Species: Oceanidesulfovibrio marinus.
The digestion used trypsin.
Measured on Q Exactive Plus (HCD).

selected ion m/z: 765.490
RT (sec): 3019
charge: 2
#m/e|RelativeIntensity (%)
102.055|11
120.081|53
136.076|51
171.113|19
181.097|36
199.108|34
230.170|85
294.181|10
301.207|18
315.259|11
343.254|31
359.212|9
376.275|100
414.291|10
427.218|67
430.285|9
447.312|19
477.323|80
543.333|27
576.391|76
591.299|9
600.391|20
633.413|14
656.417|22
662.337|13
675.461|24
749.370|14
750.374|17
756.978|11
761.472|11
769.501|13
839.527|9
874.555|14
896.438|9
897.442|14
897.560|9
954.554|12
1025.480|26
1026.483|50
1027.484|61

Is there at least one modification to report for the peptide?
Yes, the following: a TMT 6/10/11-plex tag on the N-terminus and a TMT 6/10/11-plex tag on K10.

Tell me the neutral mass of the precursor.
M = (m/z − 1.00728) × 2 = 1528.965 Da.

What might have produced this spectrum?
[TMT6plex]-ALEILQSVAK[TMT6plex], 99%

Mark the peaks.
- E immonium, 102.055
- intact tag, 230.170
- b1, 301.207
- y1, 376.275
- b2, 414.291
- y2-NH3, 430.285
- y2, 447.312
- b3, 543.333
- y4, 633.413
- b4, 656.417
- precursor-NH3++, 756.978
- y5, 761.472
- b5, 769.501
- y6, 874.555
- b6, 897.560

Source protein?
Aspartokinase (DQK91_06760, A0A6P1ZIJ9), residues 317 to 326; number of other genes with the same peptide: 2.